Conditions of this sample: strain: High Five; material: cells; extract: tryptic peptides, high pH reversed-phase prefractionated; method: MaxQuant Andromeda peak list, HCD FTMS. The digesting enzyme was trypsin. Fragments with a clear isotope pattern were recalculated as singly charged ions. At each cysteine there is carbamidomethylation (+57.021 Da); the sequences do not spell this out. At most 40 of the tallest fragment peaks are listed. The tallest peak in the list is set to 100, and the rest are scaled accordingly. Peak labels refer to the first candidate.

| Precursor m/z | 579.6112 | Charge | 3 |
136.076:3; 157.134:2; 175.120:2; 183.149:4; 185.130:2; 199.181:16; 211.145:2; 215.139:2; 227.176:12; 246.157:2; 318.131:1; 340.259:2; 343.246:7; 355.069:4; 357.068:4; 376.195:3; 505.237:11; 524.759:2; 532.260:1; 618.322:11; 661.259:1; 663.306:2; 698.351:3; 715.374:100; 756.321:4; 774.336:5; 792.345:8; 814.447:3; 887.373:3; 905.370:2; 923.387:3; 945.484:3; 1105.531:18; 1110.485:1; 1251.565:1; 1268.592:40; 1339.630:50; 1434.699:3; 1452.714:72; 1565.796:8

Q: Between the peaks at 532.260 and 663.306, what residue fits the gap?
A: The gap equals 131.046 and corresponds to methionine (M), which has a residue mass of 131.040.

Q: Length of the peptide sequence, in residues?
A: Number of residues: 15.

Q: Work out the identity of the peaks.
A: y(1) at 175.120, y(3) at 376.195, y(4) at 505.237, y(5) at 618.322, y(6) at 715.374, y(7) at 814.447, y(8) at 945.484, b(2) at 215.139, b(5) at 532.260, b(6) at 663.306, b(7) at 792.345, b(8) at 923.387, y(6)-NH3 at 698.351, b(7)-H2O at 774.336, b(8)-H2O at 905.370, internal-TTD at 318.131

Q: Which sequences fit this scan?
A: LTTTDMEMVPLENSR, firm